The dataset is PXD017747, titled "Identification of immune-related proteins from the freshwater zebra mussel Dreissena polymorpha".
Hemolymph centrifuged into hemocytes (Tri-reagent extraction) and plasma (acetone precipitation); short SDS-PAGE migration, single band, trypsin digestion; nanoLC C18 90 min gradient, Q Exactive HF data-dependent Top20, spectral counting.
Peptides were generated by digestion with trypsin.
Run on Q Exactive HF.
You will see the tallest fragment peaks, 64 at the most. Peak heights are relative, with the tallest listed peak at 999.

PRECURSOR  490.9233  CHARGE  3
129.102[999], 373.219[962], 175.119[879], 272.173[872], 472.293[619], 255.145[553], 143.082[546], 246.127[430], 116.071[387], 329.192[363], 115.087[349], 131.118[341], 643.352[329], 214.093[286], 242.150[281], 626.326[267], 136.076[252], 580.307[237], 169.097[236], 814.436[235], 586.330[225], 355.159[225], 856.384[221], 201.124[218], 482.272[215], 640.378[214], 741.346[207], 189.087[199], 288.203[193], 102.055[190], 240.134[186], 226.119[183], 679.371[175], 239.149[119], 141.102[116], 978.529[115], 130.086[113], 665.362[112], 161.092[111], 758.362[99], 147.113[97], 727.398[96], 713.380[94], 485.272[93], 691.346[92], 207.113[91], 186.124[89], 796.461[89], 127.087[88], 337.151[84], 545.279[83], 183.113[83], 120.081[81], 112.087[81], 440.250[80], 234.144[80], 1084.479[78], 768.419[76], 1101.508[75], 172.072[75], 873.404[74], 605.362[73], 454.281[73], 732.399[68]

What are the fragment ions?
{"y1": 175.119, "y2": 272.173, "y3": 373.219, "y5": 586.330, "y6": 643.352, "y8": 873.404, "y10": 1101.508, "b2": 242.150, "b4": 485.272, "b6": 713.380, "y2-NH3": 255.145, "y4-H2O": 454.281, "y6-NH3": 626.326, "y7-NH3": 741.346, "y8-NH3": 856.384, "immonium R-NH3": 112.087}

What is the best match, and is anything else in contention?
LQKDIDDGNVTPR [99%]